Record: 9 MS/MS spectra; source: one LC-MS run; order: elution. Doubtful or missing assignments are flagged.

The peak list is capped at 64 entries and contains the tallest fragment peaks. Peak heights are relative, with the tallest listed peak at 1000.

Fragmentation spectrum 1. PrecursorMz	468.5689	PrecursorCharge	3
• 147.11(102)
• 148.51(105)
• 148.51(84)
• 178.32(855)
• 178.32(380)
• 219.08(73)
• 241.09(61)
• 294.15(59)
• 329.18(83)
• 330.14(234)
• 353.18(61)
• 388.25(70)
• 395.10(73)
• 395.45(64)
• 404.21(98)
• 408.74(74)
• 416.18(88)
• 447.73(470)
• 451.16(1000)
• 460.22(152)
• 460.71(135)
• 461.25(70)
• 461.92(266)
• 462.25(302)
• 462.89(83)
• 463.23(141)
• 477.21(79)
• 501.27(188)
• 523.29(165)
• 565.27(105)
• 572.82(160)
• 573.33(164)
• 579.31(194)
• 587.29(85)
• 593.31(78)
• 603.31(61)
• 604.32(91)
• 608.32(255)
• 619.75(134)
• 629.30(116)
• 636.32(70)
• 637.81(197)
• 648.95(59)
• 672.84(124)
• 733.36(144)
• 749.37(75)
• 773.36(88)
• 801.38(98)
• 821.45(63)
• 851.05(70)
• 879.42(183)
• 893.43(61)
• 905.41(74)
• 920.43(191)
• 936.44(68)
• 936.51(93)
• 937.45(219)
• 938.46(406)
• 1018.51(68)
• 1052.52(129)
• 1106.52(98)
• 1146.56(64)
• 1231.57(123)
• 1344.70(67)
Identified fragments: {"147.11": "y1+", "294.15": "b5++", "388.25": "y3+", "416.18": "b7++", "462.89": "p-NH3+++", "565.27": "b10++", "573.33": "y5+", "587.29": "b5+", "603.31": "c5-H+", "604.32": "c5+", "629.30": "b11++", "637.81": "c11++", "733.36": "c6+", "801.38": "z7+", "905.41": "c8+", "1146.56": "c10+", "1231.57": "z11+"}
Best candidate: RFPADEDGQLQK, probable
Matched intensity: 17%
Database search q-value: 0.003

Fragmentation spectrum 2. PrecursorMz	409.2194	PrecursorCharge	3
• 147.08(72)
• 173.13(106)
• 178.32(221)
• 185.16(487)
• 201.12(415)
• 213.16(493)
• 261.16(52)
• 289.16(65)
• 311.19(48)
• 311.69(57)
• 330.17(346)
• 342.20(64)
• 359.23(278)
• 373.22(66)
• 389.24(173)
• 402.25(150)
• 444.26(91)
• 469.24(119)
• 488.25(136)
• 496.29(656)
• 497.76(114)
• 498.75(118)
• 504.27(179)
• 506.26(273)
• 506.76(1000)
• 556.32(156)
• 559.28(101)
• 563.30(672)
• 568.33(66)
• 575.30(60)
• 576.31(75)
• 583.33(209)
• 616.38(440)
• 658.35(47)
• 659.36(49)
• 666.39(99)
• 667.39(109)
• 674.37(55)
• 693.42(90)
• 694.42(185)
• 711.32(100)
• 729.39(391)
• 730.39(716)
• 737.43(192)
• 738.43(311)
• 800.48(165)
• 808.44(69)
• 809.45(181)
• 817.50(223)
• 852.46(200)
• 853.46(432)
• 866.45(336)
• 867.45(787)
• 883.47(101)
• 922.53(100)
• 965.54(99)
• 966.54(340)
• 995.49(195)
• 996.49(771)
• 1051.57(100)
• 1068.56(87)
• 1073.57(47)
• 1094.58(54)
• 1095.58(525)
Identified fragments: no assignments
Best candidate: unknown
Some peaks fit a peptide that may have been co-isolated: VIEHAVADLEK, 3+, precursor 408.56. Ions: b2+ 213.16, b3+ 342.20, y3+ 389.24, y4+ 504.27, y5+ 575.30, y6+ 674.37

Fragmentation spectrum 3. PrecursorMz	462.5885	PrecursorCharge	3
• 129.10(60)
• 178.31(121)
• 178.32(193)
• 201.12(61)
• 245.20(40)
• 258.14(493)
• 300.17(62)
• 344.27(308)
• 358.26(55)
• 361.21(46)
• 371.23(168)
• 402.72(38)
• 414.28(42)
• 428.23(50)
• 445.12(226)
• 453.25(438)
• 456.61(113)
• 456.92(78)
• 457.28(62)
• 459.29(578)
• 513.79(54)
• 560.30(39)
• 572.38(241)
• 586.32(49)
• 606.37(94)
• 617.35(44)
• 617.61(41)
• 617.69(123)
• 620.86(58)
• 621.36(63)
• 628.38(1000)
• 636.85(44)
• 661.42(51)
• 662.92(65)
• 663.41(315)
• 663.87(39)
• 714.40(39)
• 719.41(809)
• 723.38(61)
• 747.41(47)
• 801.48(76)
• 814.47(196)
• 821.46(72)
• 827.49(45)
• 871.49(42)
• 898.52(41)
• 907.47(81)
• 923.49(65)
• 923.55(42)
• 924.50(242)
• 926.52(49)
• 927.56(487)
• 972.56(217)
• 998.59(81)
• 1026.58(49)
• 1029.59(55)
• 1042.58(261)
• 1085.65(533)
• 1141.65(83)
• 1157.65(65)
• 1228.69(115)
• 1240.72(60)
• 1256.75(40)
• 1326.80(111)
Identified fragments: no assignments
Best candidate: no confident match

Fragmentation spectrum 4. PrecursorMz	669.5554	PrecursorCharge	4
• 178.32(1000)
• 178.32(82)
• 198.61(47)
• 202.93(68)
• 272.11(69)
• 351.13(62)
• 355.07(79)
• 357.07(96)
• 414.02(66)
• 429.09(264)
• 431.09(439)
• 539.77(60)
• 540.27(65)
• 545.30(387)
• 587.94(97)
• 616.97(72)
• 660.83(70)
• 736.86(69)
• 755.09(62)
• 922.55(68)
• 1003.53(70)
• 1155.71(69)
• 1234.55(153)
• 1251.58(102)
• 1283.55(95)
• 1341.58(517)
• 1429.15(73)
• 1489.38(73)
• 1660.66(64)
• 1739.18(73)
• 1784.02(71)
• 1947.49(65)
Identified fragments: no assignments
Best candidate: no peptide assigned

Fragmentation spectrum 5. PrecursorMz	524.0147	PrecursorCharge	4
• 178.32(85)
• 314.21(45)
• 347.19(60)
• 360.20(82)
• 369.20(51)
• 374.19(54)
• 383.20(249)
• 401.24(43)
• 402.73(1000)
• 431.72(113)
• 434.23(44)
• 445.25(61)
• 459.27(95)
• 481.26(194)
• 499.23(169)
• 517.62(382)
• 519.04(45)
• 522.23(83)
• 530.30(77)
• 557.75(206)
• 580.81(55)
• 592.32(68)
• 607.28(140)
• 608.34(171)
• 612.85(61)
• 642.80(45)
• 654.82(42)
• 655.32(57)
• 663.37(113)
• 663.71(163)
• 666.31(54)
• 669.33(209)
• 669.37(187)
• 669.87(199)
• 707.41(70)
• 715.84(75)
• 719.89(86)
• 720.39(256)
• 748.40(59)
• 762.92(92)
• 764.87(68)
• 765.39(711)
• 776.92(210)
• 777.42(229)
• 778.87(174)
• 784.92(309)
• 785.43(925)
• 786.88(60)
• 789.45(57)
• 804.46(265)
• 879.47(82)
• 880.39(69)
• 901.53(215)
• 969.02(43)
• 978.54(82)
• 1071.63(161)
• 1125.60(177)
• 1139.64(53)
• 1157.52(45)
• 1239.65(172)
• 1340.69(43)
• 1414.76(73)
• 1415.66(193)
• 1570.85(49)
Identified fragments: no assignments
Best candidate: no confident match

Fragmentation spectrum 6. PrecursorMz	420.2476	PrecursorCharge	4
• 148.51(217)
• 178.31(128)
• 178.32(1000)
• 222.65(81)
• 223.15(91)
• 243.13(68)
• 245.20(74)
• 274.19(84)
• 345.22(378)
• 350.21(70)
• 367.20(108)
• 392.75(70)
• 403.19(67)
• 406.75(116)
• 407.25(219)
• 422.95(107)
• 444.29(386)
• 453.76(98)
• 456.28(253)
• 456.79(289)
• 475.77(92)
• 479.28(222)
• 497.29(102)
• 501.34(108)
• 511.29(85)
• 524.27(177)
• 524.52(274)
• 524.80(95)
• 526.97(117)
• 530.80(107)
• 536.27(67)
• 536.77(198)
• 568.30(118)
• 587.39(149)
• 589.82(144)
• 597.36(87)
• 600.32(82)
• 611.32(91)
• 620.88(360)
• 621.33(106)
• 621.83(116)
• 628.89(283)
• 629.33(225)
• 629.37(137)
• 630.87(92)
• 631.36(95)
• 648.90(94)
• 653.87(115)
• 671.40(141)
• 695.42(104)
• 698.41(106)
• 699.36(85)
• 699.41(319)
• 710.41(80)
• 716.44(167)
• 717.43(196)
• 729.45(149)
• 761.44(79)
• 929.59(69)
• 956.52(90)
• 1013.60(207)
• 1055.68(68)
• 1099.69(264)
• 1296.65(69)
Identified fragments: {"243.13": "b2+", "475.77": "z8++", "479.28": "y12+++", "501.34": "c4+", "589.82": "z10++", "648.90": "c11++", "653.87": "z11++", "710.41": "z12++", "717.43": "c12++", "729.45": "c6+"}
Best candidate: LELKLDNLQVIHSR, favoured

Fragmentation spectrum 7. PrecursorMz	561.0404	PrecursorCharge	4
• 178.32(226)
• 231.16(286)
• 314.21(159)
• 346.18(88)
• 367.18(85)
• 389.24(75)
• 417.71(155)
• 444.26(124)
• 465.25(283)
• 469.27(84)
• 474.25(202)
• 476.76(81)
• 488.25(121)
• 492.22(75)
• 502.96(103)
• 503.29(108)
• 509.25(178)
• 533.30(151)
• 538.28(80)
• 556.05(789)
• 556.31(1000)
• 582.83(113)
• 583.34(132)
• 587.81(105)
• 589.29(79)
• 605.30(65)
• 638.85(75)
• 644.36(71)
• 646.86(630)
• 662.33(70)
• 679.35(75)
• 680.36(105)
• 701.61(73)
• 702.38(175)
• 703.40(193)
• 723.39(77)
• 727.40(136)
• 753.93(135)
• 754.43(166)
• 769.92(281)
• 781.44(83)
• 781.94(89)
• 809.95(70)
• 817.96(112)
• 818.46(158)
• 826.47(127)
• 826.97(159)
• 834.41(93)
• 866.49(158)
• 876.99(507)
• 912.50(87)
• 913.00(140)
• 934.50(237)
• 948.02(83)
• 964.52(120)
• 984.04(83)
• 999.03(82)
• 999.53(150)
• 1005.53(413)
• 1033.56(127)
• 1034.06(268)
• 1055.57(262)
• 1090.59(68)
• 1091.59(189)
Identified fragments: no assignments
Best candidate: no peptide assigned
Some peaks fit a peptide that may have been co-isolated: RGDYLGATIQVIPHITDEIK, 4+, precursor 560.56. Ions: y3+ 389.24, b4+ 492.22, b5+ 605.30, b6+ 662.33, b8+ 834.41

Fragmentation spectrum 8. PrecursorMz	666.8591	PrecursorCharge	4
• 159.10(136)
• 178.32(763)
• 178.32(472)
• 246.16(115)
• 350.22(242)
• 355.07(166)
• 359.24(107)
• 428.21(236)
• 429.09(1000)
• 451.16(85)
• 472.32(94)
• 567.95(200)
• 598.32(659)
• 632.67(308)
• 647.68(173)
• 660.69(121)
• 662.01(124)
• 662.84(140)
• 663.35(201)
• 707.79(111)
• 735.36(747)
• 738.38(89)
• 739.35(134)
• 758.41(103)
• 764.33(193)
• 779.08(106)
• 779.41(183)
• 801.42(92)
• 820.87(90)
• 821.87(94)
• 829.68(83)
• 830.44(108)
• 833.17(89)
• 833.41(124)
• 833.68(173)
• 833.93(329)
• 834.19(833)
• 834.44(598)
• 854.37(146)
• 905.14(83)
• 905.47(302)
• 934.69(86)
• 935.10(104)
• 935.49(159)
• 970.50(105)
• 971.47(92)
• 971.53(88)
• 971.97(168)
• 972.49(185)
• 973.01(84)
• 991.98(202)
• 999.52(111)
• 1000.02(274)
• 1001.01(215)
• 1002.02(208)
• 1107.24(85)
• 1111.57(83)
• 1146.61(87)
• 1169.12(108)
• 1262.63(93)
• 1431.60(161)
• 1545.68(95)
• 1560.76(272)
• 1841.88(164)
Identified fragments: no assignments
Best candidate: unknown

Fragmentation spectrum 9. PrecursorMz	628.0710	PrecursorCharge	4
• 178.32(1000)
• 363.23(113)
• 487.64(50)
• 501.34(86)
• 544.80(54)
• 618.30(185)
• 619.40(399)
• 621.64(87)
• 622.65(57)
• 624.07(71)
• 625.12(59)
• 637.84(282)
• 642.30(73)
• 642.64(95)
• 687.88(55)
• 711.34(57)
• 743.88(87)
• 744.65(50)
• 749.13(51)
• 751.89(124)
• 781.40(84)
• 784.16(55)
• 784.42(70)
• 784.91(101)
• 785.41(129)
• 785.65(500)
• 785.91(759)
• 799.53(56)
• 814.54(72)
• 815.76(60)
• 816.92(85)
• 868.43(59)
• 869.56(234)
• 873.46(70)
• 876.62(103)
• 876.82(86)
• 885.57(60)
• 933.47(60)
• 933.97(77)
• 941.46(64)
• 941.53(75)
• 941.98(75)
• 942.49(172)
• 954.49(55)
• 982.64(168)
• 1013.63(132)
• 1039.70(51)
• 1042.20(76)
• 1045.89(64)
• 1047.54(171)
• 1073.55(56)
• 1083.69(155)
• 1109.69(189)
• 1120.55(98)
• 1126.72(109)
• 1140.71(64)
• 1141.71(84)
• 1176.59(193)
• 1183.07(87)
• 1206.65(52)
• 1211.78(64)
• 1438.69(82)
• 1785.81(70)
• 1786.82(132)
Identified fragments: {"363.23": "z6++", "544.80": "y9++", "618.30": "b10++", "637.84": "y10++", "642.30": "b15+++", "642.64": "b15+++ iso1", "711.34": "b11++", "743.88": "z12++", "751.89": "y12++", "954.49": "y15++", "1176.59": "c19++", "1183.07": "z19++", "1438.69": "c11+", "1785.81": "c14+", "1786.82": "c14+ iso1"}
Best candidate: KEC(+57.02)LAYIEEVWTDMRPLSLR, favoured
Probable co-eluting peptide: VGTIATVLQLLK, 2+, precursor 628.40. Ions: y4+ 501.34, y7+ 814.54, y8+ 885.57, b11+ 1109.69

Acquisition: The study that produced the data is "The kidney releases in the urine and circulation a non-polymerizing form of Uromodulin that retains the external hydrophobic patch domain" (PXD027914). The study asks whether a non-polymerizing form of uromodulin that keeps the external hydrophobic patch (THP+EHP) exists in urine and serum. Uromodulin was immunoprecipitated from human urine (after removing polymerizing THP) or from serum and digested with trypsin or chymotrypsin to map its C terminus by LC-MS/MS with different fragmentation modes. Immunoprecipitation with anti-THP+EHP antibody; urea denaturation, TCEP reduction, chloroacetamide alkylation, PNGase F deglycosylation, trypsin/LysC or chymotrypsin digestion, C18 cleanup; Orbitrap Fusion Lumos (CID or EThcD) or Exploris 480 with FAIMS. Experimental condition: organism: Homo sapiens; method: Orbitrap Fusion Lumos, trypsin digest, EThcD. The protease used was trypsin. For these spectra the fragmentation method was EThcD.